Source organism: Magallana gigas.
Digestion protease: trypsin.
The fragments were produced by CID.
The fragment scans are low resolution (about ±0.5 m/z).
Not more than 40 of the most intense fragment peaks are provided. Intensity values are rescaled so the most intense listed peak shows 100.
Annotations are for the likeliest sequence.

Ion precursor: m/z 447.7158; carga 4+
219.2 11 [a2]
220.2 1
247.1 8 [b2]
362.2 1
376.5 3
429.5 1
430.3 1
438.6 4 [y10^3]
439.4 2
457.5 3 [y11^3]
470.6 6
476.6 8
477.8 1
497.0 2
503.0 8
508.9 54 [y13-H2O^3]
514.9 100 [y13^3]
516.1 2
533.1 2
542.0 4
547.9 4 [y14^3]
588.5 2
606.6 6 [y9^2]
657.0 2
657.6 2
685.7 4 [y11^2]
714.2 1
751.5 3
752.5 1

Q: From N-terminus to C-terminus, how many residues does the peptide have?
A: 15 amino acid residues.

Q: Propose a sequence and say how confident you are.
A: FVDGGTEQHTQYIHR - confident

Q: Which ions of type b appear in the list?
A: b2.

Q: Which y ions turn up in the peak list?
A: y9, y10, y11, y13 and y14.

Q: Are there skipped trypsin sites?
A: No site was missed.